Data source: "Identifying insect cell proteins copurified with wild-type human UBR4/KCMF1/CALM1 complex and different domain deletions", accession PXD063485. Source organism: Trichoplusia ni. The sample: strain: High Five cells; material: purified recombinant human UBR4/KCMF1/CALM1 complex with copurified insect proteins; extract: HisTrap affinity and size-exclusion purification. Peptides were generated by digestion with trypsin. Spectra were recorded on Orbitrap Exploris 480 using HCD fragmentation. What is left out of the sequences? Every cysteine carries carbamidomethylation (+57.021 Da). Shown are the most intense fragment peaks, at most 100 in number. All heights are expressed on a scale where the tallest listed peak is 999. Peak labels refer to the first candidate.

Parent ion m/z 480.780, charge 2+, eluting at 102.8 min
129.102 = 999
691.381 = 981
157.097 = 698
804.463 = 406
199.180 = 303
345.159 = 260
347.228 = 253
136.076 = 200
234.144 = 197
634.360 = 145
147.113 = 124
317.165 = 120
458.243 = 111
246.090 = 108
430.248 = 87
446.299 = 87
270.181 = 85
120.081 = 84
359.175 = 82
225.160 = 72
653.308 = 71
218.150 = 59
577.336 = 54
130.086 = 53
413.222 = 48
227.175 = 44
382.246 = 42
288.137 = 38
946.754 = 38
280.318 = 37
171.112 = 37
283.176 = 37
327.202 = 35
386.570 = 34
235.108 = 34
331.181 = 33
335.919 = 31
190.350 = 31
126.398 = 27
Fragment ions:
147.113  y1
234.144  y2
347.228  y3
446.299  y4
577.336  y5
634.360  y6
691.381  y7
804.463  y8
157.097  b1
270.181  b2
327.202  b3
130.086  y1-NH3
129.102  a1
171.112  int LG
246.090  int GGM
288.137  int GMV
345.159  int GGMV
359.175  int LGGM
Matches:
- (+43.01)-LLGGMVLSK, probability 90%
Calculated monoisotopic mass: 959.5474 Da
Cleavages seen: 8 of 8
Organism: Trichoplusia ni
Neutral mass: 959.545 Da